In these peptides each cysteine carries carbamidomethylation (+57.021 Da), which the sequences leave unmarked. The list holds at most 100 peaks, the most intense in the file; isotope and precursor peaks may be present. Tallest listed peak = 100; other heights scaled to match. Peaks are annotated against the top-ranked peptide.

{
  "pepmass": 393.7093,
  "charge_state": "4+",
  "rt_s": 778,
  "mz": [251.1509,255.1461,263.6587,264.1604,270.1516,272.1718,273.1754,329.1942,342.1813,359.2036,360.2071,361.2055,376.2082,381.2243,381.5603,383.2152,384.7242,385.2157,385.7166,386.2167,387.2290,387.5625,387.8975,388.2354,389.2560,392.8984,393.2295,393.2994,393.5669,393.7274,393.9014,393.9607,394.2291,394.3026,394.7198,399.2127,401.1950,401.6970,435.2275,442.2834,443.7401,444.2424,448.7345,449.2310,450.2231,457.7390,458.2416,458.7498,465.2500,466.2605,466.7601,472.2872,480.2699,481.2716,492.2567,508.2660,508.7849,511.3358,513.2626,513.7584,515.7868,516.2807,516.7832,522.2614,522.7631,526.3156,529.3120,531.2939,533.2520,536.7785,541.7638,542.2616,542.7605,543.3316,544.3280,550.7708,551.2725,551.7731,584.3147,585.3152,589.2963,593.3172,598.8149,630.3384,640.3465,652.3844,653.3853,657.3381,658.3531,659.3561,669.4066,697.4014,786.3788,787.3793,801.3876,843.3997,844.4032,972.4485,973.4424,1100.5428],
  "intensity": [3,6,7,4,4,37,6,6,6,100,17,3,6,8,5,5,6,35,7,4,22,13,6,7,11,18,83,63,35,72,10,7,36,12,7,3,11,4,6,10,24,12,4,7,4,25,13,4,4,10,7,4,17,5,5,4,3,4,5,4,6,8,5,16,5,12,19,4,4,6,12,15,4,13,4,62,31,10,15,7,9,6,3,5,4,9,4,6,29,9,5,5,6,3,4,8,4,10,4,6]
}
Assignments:
y3	359.2036
b10++	550.7708
y2	272.1718
b10++ 13C	551.2725
y6	658.3531
b8++	457.7390
y5	529.3120
y3 13C	360.2071
b9++	522.2614
b10-NH3++	542.2616
b8++ 13C	458.2416
b10-H2O++	541.7638
b7++	401.1950
b10++ 13C2	551.7731
y6 13C	659.3561
b8-NH3++	449.2310
b10	1100.5428
y2-NH3	255.1461
y3-NH3	342.1813
y2 13C	273.1754
b9++ 13C	522.7631
b9-H2O++	513.2626
b7++ 13C	401.6970
y4	472.2872
y6-H2O	640.3465
b10-NH3++ 13C	542.7605
b8-H2O++	448.7345
b7	801.3876
Sequences that fit:
* KESNREGLEGISPR, 99%
Elemental formula: C64H110N22O24 | Mass error: +1.1 ppm | Protein match: PrkA protein (prkA, Q1D060) | Taxon: Myxococcus xanthus | Precursor neutral mass: 1570.808 Da | Residues the ladder does not order: K1-G7, P13-R14

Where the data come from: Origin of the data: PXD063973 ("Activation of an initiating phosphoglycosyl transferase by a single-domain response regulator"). Species: Myxococcus xanthus DK 1622. The peptides come from proteins digested with trypsin. Which instrument and fragmentation? Orbitrap Exploris 480 and HCD.